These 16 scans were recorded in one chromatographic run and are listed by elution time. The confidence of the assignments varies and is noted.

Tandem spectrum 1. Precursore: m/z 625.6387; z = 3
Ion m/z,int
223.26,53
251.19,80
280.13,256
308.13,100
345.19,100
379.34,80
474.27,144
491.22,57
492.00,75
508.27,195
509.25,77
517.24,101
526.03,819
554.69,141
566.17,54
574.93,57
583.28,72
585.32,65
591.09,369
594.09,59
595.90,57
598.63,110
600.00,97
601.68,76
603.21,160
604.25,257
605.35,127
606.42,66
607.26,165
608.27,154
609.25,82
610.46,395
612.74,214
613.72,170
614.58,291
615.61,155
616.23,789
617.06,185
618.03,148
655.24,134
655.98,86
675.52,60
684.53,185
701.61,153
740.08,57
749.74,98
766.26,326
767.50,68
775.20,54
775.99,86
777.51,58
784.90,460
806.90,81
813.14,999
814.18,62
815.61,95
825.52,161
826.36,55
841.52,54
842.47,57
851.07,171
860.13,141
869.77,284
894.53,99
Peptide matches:
1) HIAE[+57.0215]DSDRKYEEVAR	about even
2) HIAEDSD[+57.0215]RKYEEVAR	less likely
The peaks do not settle the modification site.
Peak identities for the leading candidate:
y13++	813.14
y8++	526.03
y6	766.26
y14++	869.77
b4	508.27
y11++	684.53
b14++	851.07
b7	825.52
y5	603.21
b11++	701.61
y4	474.27
y3	345.19
y7	894.53
b13++	815.61
b2	251.19
b4 M+1	509.25
y9++	583.28
y5-H2O	585.32
y12++	777.51
b7 M+1	826.36
a2	223.26

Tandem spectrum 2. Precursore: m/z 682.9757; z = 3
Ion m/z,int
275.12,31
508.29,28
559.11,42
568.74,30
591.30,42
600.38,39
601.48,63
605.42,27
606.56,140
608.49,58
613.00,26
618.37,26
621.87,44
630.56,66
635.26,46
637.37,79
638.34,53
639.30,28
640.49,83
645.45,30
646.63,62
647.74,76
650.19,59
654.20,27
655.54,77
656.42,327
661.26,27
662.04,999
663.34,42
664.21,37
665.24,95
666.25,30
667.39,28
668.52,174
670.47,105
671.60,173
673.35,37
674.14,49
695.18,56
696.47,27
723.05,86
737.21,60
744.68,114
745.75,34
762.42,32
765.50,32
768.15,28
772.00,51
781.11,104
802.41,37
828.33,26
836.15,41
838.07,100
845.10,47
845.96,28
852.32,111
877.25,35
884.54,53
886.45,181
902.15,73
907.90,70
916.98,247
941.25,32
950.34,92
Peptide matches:
1) [+57.0215]-SAETEKEMATM[+15.9949]KEEFGR	less likely
2) [+57.0215]-SAETEKEM[+15.9949]ATMKEEFGR	less likely
3) SAE[+57.0215]TEKEMATM[+15.9949]KEEFGR	less likely
The peaks do not settle the modification site.
Peak identities for the leading candidate:
y14++	852.32
y5	637.37
y6	765.50
y4	508.29

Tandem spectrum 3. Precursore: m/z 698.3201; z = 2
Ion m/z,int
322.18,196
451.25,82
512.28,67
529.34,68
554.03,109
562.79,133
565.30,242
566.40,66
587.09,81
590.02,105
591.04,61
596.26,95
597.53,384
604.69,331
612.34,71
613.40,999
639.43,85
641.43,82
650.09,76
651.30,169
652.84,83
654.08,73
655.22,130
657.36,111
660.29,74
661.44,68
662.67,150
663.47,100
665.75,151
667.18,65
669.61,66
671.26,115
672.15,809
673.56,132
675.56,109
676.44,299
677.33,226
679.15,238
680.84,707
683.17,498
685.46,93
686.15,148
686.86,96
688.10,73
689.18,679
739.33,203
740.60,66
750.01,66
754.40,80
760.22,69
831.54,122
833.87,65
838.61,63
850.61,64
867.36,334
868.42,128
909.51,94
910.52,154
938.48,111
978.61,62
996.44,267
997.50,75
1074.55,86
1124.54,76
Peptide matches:
1) GISQE[+57.0215]QMNEFR	less likely
2) GISQEQM[+57.0215]NEFR	less likely
The peaks do not settle the modification site.
Peak identities for the leading candidate:
y9++	613.40
precursor-H2O++	689.18
y4	565.30
y2	322.18
b7	831.54
b9	1074.55
y3	451.25
y4 M+1	566.40

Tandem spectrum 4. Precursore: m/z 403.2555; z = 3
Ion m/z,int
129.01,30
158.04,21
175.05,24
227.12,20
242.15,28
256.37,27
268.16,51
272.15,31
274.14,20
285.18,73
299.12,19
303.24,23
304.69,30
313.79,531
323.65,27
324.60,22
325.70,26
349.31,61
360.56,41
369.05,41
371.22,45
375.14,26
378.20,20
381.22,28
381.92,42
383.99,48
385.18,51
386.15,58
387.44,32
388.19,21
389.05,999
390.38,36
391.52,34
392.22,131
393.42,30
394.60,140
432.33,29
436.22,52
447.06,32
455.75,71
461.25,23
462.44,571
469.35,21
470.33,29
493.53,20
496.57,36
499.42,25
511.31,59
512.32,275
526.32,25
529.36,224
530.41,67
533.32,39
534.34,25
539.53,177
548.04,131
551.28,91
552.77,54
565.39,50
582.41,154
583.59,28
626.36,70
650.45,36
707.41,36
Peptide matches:
1) [+43.0058]-IKIIAPPERK	about even
2) IK[+43.0058]IIAPPERK	about even
The peaks do not settle the modification site.
Peak identities for the leading candidate:
b7++	389.05
y8++	462.44
y5++	313.79
y4-NH3	512.32
y4	529.36
b5	582.41
y5	626.36
y4 M+1	530.41
b2-NH3	268.16
y3	432.33
b5 M+1	583.59
b3-NH3	381.22
y9++	526.32
y2	303.24

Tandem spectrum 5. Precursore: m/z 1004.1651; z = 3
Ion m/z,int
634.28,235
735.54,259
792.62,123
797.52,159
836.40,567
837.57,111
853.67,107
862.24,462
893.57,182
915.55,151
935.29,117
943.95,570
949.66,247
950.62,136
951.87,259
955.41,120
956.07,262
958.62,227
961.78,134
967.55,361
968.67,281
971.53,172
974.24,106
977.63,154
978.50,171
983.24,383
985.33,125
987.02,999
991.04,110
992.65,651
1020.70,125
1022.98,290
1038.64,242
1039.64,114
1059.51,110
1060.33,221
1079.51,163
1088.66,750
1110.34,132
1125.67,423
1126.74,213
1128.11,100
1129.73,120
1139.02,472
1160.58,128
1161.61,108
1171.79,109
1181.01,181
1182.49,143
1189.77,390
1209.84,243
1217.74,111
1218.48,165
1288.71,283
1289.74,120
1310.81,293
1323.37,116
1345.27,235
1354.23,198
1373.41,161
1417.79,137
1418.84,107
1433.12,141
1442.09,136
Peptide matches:
1) KHTLIIEGATK[+57.0215]ADSAEYSAMTTGGQSSAK	less likely
2) KHTLIIEGATKAD[+57.0215]SAEYSAMTTGGQSSAK	less likely
3) [+57.0215]-KHTLIIEGATKADSAEYSAMTTGGQSSAK	less likely
4) KH[+57.0215]TLIIEGATKADSAEYSAMTTGGQSSAK	less likely
The peaks do not settle the modification site.
Peak identities for the leading candidate:
b18++	987.02
b17++	943.95
y9	836.40
b21++	1139.02
b16++	862.24
y12	1125.67
y10	967.55
y13	1288.71
y10 M+1	968.67
y8	735.54
y24++	1209.84
y11	1038.64
y7	634.28
y21++	1060.33
y12 M+1	1126.74
y27++	1373.41
b15++	797.52
y14	1417.79
y28++	1442.09
y13 M+1	1289.74
y11 M+1	1039.64
b23++	1217.74
y9 M+1	837.57
y19++	974.24

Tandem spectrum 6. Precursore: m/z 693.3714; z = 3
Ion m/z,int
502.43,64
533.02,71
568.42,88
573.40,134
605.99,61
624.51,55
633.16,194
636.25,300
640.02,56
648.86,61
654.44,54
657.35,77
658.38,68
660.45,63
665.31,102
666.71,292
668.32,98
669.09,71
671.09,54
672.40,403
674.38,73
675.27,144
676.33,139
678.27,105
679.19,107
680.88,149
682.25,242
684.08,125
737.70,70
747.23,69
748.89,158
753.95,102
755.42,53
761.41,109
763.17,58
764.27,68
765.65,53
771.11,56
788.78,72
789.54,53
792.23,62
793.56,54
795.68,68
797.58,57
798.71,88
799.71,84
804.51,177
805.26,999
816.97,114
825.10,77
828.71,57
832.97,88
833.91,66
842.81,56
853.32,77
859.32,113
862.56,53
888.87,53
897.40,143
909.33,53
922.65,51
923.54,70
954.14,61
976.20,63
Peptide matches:
1) D[+57.0215]LQHRLDEAEQLALKGGK	less likely
2) [+57.0215]-DLQHRLDEAEQLALKGGK	less likely
3) [+57.0215]-DLQHRLDEAEQIALKGGK	less likely
Peak identities for the leading candidate:
y17+++	636.25
b10++	633.16
y16++	897.40
y6	573.40
y15++	832.97
b9++	568.42
y5	502.43

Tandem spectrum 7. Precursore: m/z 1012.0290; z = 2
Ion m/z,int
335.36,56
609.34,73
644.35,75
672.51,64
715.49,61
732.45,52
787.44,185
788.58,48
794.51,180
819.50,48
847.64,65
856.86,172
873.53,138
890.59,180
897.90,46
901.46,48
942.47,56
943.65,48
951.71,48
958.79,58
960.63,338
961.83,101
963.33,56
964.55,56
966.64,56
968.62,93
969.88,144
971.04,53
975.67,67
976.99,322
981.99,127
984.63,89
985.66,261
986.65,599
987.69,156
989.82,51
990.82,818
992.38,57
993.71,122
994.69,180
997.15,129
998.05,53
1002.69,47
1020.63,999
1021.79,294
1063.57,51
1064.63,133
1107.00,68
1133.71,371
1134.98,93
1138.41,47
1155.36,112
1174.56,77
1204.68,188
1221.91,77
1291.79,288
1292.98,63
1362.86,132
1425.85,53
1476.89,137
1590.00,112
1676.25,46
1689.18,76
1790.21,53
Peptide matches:
1) YK[+43.0058]VLNASAIPEGQFIDSK	more likely than not
2) [+43.0058]-YKVLNASAIPEGQFIDSK	less likely
The peaks do not settle the modification site.
Peak identities for the leading candidate:
y9	1020.63
b9-NH3	986.65
y10	1133.71
y9 M+1	1021.79
y12	1291.79
b9-H2O	985.66
y11	1204.68
b8	890.59
y7	794.51
b9-NH3 M+1	987.69
b8-NH3	873.53
y14	1476.89
y13	1362.86
y15	1590.00
y5	609.34
a9	975.67
y12 M+1	1292.98
b6-NH3	715.49
b2	335.36
b16	1790.21
b6	732.45
b7	819.50
y9-H2O	1002.69

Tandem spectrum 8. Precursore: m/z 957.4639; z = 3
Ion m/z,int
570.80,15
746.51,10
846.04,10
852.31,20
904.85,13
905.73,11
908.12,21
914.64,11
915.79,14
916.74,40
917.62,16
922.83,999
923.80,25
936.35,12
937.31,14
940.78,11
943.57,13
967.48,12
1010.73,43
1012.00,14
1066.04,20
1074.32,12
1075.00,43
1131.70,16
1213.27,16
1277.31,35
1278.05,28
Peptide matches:
1) IVEYLQSYD[+57.0215]EITAMTGDGVNDAPALK	less likely
2) IVEYLQSYDEITAM[+57.0215]TGDGVNDAPALK	less likely
3) [+57.0215]-IVEYLQSYDEITAMTGDGVNDAPALK	less likely
4) IVEYLQSYDE[+57.0215]ITAMTGDGVNDAPALK	less likely
The peaks do not settle the modification site.
Peak identities for the leading candidate:
y19-H2O++	1010.73
b15++	908.12

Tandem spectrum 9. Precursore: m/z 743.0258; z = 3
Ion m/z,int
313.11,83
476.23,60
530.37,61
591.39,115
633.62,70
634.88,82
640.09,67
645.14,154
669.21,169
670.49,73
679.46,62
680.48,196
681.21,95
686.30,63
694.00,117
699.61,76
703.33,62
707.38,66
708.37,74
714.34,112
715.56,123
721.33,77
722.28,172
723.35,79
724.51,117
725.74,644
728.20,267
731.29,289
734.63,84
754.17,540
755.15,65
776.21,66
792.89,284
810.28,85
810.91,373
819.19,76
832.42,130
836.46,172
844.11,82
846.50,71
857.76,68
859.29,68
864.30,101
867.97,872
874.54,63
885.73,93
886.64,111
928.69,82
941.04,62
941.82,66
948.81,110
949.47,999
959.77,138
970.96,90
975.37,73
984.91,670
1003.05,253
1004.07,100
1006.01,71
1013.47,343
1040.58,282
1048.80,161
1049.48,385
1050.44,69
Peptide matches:
1) SNGAYNIFAN[+0.9840]DRESIENLAK	about even
2) SNGAYNIFANDRESIEN[+0.9840]LAK	less likely
3) SNGAYN[+0.9840]IFANDRESIENLAK	less likely
The peaks do not settle the modification site.
Peak identities for the leading candidate:
y15++	867.97
y17++	984.91
y13++	754.17
y14++	810.91
y18++	1013.47
y19+++	714.34
b17++	948.81
y12++	681.21
b4-NH3 or y3-H2O	313.11
b7-NH3	703.33
y9++	530.37
b5-NH3	476.23

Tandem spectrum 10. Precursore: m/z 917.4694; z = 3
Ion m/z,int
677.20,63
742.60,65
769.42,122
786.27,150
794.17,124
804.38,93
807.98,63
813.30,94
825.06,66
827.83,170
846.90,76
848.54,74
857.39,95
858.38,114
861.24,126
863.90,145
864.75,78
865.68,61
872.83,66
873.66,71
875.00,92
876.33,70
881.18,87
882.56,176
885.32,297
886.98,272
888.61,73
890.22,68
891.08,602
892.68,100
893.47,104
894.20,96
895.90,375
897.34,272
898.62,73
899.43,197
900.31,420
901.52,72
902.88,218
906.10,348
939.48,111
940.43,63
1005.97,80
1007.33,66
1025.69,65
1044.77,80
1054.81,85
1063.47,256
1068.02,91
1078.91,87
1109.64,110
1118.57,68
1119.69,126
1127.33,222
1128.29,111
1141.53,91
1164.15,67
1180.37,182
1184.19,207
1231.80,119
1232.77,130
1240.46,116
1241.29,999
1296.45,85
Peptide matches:
1) [+57.0215]-NVNIQNFHTSWKDGLGLC[+57.0215]ALIHR	more likely than not
Peak identities:
b15++	906.10
y19++	1127.33
y7	882.56
y15++	863.90
y6	769.42
y8	939.48
y10	1109.64
y17++	1005.97
y12++	677.20
y8 M+1	940.43

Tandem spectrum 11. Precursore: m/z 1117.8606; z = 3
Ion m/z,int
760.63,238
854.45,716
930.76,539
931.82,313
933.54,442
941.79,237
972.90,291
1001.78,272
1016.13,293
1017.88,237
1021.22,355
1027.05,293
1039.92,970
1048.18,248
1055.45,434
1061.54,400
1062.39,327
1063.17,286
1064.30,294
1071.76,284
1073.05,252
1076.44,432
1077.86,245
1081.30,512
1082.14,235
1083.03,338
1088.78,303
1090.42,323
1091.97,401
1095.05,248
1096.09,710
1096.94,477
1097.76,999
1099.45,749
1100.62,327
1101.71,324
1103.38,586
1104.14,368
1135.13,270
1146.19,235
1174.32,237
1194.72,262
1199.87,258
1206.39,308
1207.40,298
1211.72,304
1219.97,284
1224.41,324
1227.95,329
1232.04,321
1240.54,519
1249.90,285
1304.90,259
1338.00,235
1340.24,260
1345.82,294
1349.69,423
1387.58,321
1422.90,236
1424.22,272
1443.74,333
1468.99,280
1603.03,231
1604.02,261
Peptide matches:
1) QREEQAEPDGTEDADK[+57.0215]SAYLMGLNSADLLK	less likely
2) QREEQAEPDGTEDAD[+57.0215]KSAYLMGLNSADLLK	less likely
The peaks do not settle the modification site.
Peak identities for the leading candidate:
y10	1061.54
y10 M+1	1062.39
b21++	1211.72
b17++	972.90
y21++	1135.13
y7	760.63
b20++	1146.19

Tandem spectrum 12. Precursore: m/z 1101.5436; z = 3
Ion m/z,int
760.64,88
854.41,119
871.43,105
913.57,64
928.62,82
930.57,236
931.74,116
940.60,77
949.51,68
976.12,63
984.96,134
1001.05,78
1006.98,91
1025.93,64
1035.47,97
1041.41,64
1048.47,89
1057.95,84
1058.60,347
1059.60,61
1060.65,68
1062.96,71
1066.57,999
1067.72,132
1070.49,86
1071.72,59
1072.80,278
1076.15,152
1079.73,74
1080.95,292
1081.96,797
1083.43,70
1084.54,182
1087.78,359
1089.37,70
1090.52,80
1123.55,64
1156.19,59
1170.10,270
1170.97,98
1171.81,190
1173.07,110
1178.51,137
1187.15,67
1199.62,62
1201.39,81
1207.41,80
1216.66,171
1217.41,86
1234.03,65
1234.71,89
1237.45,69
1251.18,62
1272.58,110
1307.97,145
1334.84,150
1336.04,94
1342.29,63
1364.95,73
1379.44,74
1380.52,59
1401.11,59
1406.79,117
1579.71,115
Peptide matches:
1) QREEQAEPDGTEVADK[+43.0058]AAYLQGLNSADLLK	less likely
Peak identities:
b19++	1066.57
y20++	1081.96
y10	1058.60
y9	930.57
y11	1171.81
y23++	1216.66
y12	1334.84
b18++	984.96
b7-NH3	854.41
y9 M+1	931.74
b7	871.43
y12 M+1	1336.04
y28+++	1006.98
b9	1083.43
b17++	949.51
b21++	1187.15
y9-NH3	913.57
b18-H2O++	976.12
y10 M+1	1059.60

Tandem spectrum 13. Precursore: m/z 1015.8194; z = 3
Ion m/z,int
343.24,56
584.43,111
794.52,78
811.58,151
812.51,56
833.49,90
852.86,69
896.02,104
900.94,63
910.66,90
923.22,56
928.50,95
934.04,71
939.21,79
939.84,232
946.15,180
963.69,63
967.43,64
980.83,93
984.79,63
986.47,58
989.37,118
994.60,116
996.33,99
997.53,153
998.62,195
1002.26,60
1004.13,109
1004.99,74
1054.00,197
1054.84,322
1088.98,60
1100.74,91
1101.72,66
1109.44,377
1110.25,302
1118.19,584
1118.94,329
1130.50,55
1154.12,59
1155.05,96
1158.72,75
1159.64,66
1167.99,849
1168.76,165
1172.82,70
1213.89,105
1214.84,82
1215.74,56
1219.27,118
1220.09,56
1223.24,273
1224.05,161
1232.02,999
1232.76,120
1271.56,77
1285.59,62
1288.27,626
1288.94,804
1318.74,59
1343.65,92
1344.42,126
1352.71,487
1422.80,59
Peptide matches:
1) NDLQLQVQSEADSLADAE[+57.0215]ERC[+57.0215]DQLIK	less likely
2) NDLQLQVQSEADSLADAEERC[+57.0215]D[+57.0215]QLIK	less likely
3) NDLQLQVQSEADSLAD[+57.0215]AEERC[+57.0215]DQLIK	less likely
The peaks do not settle the modification site.
Peak identities for the leading candidate:
y21++	1232.02
y20++	1167.99
y22++	1288.27
y19++	1118.19
y24+++ or b8	939.84
y18++	1054.00
a9	998.62
y16++	946.15
b7	811.58
b5	584.43
y15++	910.66
b7-NH3	794.52
y20-H2O++	1158.72
y10	1318.74
b7 M+1	812.51
b3	343.24

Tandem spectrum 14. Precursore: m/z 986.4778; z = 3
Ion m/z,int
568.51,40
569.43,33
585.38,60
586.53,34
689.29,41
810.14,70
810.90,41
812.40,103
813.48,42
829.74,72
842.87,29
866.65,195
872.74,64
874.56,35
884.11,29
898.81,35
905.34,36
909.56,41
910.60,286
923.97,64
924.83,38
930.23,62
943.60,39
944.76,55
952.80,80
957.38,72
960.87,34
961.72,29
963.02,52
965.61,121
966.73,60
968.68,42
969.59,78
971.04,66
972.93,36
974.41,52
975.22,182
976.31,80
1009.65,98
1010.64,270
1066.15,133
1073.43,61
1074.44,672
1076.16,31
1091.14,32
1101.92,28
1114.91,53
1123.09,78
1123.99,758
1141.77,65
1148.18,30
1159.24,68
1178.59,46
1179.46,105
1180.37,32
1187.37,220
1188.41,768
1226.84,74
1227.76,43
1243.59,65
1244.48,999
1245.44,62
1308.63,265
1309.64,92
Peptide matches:
1) NDLQ[+0.9840]LQVQAEAEGLADAEERC[+57.0215]DQLIK	less likely
2) N[+0.9840]DLQLQVQAEAEGLADAEERC[+57.0215]DQLIK	less likely
3) NDLQLQVQAEAEGLADAEERC[+57.0215]DQ[+0.9840]LIK	less likely
4) NDLQLQ[+0.9840]VQAEAEGLADAEERC[+57.0215]DQLIK	less likely
The peaks do not settle the modification site.
Peak identities for the leading candidate:
y24+++	910.60
y23++	1308.63
y21++	1187.37
y23-H2O+++	866.65
b7	812.40
y18++	1009.65
y20++	1123.09
b5	585.38
b7 M+1	813.48
y16++	909.56

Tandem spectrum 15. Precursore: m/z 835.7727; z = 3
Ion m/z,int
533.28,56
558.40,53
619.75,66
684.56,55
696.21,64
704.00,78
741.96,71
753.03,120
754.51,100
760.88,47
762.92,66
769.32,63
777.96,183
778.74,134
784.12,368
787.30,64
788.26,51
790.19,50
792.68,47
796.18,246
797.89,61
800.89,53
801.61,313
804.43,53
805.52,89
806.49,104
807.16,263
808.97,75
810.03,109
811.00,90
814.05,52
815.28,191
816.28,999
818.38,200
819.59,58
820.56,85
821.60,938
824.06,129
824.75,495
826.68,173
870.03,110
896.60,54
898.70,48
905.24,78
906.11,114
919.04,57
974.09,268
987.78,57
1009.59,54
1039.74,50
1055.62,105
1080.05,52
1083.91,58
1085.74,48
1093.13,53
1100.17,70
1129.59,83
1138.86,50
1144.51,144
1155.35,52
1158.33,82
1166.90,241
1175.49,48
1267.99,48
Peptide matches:
1) RANLLQAEIEELRATLEQTER with a sodium ion in place of a proton (+21.982 Da); the site is not settled	about even
Peak identities:
y20+++	784.12
b20+++ or y20-H2O+++	777.96
y14++	870.03
y13++	805.52
y4	533.28
b9	1009.59
b14++	804.43

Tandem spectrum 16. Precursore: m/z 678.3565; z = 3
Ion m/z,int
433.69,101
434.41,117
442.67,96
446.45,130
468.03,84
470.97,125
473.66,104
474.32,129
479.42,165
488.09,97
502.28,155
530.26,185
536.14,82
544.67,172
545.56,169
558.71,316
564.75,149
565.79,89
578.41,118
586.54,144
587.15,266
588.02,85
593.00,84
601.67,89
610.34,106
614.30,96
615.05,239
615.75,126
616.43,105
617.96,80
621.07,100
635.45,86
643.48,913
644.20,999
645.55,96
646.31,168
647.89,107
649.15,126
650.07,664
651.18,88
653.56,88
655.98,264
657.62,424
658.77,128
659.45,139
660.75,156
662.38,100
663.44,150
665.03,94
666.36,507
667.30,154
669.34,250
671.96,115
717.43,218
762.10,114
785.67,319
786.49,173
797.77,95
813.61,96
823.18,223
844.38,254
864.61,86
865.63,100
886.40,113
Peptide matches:
1) [+57.0215]-SGELAVQALDQFATVVEAK	less likely
2) SGE[+57.0215]LAVQALDQFATVVEAK	less likely
The peaks do not settle the modification site.
Peak identities for the leading candidate:
b12-H2O++	650.07
b15-H2O++	785.67
y7	717.43
y6 or y12++	646.31
b6	614.30
y8	864.61

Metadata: The sample analysed here came from Mus musculus. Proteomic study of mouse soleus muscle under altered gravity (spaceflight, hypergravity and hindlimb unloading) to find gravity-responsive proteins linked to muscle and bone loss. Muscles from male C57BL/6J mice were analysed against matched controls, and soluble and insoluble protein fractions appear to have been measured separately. Sample details: strain: C57BL/6J; material: soleus muscle; treatment: hindlimb unloading. Enzyme: trypsin. Instrument = LTQ Orbitrap Elite. MS2 resolution: low (0.5 m/z tolerance).